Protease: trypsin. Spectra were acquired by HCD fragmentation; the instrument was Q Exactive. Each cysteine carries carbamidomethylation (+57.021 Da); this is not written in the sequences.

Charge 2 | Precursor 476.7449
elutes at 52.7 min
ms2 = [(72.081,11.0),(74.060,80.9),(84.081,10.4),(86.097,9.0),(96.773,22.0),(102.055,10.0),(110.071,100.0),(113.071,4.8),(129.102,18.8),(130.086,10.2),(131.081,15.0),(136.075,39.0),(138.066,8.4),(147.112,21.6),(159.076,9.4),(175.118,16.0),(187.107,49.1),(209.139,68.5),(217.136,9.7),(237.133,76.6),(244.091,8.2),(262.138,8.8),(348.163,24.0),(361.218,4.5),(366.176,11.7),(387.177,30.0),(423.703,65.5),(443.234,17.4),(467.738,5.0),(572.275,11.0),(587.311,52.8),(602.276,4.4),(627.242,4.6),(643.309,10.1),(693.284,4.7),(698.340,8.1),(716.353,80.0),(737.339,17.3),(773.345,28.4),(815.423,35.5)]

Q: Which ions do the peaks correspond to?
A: y1 = 175.12, y3 = 361.22, y5 = 587.31, y6 = 716.35, y7 = 815.42, b2 = 237.13, b3 = 366.18, y6-H2O = 698.34, b3-H2O = 348.16, a2 = 209.14, precursor-H2O 2+ = 467.74, VS internal = 187.11, imm. V = 72.08, imm. E = 102.06, imm. H = 110.07

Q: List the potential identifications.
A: HVEPEVSR - near certain